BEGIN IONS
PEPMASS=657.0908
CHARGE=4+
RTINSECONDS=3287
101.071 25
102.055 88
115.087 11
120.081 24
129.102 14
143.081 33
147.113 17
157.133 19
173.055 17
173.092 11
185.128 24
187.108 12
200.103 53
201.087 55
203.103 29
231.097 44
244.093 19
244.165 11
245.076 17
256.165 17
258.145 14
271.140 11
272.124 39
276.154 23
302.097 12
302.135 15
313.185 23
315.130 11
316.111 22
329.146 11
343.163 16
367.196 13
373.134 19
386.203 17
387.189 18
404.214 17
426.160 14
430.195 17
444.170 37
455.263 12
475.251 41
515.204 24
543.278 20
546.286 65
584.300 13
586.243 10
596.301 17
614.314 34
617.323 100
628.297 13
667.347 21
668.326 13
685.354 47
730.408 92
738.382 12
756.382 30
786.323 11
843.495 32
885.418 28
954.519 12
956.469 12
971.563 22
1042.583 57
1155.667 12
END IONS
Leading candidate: TEAQLAAAEAAGDEAAIAQILAAAQEK, secure, 99%
Elemental formula: C111H185N31O42
Theoretical neutral mass: 2624.3293 Da
Backbone bonds with an ion: 20 of 26
Residues the ladder does not order: T1-E2, A11-A16
Peak identities: 101.071 = imm(Q) | 102.055 = imm(E) | 115.087 = int. AA-CO | 129.102 = y1-H2O | 143.081 = int. AA | 147.113 = y1 | 157.133 = int. LA-CO | 173.055 = int. GD | 173.092 = int. EA-CO | 185.128 = int. LA | 200.103 = int. AQ | 201.087 = int. EA | 203.103 = a2 | 231.097 = b2 | 244.093 = int. AGD | 245.076 = int. DE | 256.165 = int. LAA | 258.145 = y2-H2O | 271.140 = int. AAQ | 272.124 = int. AAE | 276.154 = y2 | 302.097 = int. GDE | 302.135 = b3 | 313.185 = int. AQL | 315.130 = int. AAGD | 329.146 = int. EAQ | 343.163 = int. AAAE | 373.134 = int. AGDE | 386.203 = y3-H2O | 387.189 = y3-NH3 | 404.214 = y3 | 430.195 = b4 | 475.251 = y4 | 543.278 = b5 | 546.286 = y5 | 596.301 = b6-H2O | 614.314 = b6 | 617.323 = y6 | 667.347 = b7-H2O | 668.326 = b7-NH3 | 685.354 = b7 | 730.408 = y7 | 738.382 = b8-H2O | 756.382 = b8 | 843.495 = y8 | 885.418 = b9 | 954.519 = y9-NH3 | 956.469 = b10 | 971.563 = y9 | 1042.583 = y10 | 1155.667 = y11

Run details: Sample from Prorocentrum donghaiense. Conditions of this sample: material: cells (field phytoplankton); setting: coastal sea, dinoflagellate bloom area; extract: tryptic peptides, high-pH reversed-phase fraction. The proteins underwent trypsin digestion. Which instrument and fragmentation? Q Exactive HF and HCD.